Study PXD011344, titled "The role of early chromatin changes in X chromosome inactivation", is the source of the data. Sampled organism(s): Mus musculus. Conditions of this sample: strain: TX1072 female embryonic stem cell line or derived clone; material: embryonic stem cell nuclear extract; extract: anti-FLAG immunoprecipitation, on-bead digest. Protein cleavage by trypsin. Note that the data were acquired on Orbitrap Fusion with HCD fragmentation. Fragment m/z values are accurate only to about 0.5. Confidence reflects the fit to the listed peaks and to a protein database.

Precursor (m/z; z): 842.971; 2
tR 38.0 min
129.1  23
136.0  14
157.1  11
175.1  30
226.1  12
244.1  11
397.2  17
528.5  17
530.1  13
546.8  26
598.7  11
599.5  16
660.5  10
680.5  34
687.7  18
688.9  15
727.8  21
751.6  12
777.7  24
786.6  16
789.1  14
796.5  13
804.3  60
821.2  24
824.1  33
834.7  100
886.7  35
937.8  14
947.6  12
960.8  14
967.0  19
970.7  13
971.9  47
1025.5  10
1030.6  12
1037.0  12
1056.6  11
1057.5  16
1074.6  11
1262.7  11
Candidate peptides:
1) RQGLAETSSPVAISLR - 60%
2) KDLEVERQAVTQLR - 20%
Annotation (first sequence): a1 at 129.1, y1-H2O at 157.1, y1 at 175.1, b12++ at 599.5, y10 at 1030.6